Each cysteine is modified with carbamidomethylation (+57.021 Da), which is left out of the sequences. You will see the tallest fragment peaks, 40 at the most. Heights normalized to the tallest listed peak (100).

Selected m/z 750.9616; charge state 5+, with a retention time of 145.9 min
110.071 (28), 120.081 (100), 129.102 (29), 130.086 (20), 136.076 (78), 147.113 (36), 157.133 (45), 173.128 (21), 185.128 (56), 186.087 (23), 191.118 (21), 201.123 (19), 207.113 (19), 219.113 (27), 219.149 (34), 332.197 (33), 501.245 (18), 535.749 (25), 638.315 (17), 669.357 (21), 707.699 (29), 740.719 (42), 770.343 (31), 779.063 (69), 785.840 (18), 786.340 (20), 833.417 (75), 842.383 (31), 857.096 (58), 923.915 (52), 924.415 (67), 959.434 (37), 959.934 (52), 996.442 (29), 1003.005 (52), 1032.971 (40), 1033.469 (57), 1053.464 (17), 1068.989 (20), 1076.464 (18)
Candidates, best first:
- VTYHPDGPEGQAYDVDFTPPFRRINMVEELEK selected as M+1	weak
- VTYHPDGPEGQAYDVDFTPPFRRIN[+0.9840]MVEELEK	very weak
- VTYHPDGPEGQ[+0.9840]AYDVDFTPPFRRINMVEELEK	very weak
Measured neutral mass: 3749.772 Da (M+1 peak)
Identified fragments (top candidate): [(110.071, "imm(H)"), (120.081, "imm(F)"), (129.102, "y1-H2O"), (130.086, "y1-NH3"), (136.076, "imm(Y)"), (147.113, "y1"), (173.128, "a2"), (186.087, "internal GQ"), (201.123, "b2"), (501.245, "b4"), (669.357, "y16(3+)"), (707.699, "y17(3+)"), (740.719, "y18(3+)"), (770.343, "b7"), (779.063, "y19(3+)"), (833.417, "y20(3+)"), (857.096, "y21(3+)"), (996.442, "b9"), (1053.464, "b10")]

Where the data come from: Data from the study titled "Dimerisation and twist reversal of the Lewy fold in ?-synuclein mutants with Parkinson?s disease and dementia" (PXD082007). The biological source of the sample is Homo sapiens. Sample details: material: brain; extract: sarkosyl-insoluble fraction; clinical group: Parkinson's disease; method: label-free LC-MS/MS, Q Exactive Plus. Cleavage enzyme: trypsin. These are HCD spectra.